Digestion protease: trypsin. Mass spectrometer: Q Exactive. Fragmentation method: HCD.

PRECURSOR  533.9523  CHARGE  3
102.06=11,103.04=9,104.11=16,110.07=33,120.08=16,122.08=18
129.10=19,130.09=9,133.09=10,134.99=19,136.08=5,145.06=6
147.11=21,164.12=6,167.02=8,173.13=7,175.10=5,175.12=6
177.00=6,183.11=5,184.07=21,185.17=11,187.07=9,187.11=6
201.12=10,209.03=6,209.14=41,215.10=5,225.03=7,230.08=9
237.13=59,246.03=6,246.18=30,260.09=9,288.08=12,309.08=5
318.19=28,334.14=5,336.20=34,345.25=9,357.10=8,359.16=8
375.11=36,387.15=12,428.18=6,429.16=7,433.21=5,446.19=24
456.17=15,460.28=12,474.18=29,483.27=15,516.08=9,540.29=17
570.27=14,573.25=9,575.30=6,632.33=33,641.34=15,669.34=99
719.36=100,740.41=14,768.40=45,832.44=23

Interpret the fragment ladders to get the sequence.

A neutral mass of 1598.835 Da follows from the precursor at m/z 533.9523 with charge 3+.

y ladder, read from the C-terminal end, beginning with water plus a proton (19.018):
y1 147.11: +128.09 = K
y2 246.18: +99.07 = V
y3 345.25: +99.07 = V
y4 460.28: +115.03 = D
y5 575.30: +115.02 = D
y6 632.33: +57.03 = G
y7 719.36: +87.03 = S
y8 832.44: +113.08 = L/I
From the end of the y ladder to the whole peptide (MH+): 767.40 = an open gap

The b series goes from the N-terminus, and its starting value is a proton (1.007):
b2 237.13: +236.12 = tentatively H + V, order unknown
b3 336.20: +99.07 = V
b4 483.27: +147.07 = F
b5 540.29: +57.02 = G
b6 669.34: +129.05 = E
b7 768.40: +99.06 = V

Result: {236.12}VFGEVLSGDDVVK, incomplete where a mass is shown. L = Leu or Ile.

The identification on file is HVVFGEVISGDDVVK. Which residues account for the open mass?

HV weighs 236.127, for the gap of 236.12.
Whole peptide: calculated 1598.830 Da, measured 1598.835.

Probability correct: 99%
Annotated peaks: 102.06 is immonium E | 110.07 is immonium H | 120.08 is immonium F | 129.10 is y1-H2O | 130.09 is y1-NH3 | 145.06 is internal SG | 147.11 is y1 | 173.13 is y3++ | 183.11 is internal IS-H2O | 187.07 is internal GE | 187.11 is internal DV-CO | 201.12 is internal IS | 209.14 is a2 | 215.10 is internal DV | 237.13 is b2 | 246.18 is y2 | 260.09 is internal SGD | 288.08 is internal GDD | 318.19 is b3-H2O | 334.14 is internal FGE | 336.20 is b3 | 345.25 is y3 | 375.11 is internal SGDD | 387.15 is internal GDDV | 433.21 is internal VFGE | 460.28 is y4 | 483.27 is b4 | 540.29 is b5 | 575.30 is y5 | 632.33 is y6 | 641.34 is a6 | 669.34 is b6 | 719.36 is y7 | 740.41 is a7 | 768.40 is b7 | 832.44 is y8